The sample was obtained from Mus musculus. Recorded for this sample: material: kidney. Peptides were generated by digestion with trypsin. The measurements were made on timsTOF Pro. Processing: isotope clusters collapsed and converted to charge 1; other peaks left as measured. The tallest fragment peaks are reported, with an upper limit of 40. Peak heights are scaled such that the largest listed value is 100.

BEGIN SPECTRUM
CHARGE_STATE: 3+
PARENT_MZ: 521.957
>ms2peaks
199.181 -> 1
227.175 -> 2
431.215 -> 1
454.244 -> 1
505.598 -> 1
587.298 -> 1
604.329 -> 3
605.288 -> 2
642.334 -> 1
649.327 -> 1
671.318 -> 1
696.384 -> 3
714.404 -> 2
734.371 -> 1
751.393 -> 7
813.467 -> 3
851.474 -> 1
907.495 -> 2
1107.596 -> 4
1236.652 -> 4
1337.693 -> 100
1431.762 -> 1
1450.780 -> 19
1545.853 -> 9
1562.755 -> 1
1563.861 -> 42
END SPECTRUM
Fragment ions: 604.329 -> y5, 751.393 -> y6, 907.495 -> y8, 454.244 -> y8^2+, 1107.596 -> y9, 1236.652 -> y10, 1337.693 -> y11, 1450.780 -> y12, 227.175 -> b2, 714.404 -> b6, 813.467 -> b7, 587.298 -> y5-17, 734.371 -> y6-17, 696.384 -> b6-18, 199.181 -> a2, 1563.861 -> parent, 431.215 -> internal TEK(lac)
Sequence: IITEK(lac)GVFDVDKK
Confidence: 75%
Observed mass: 1562.849 Da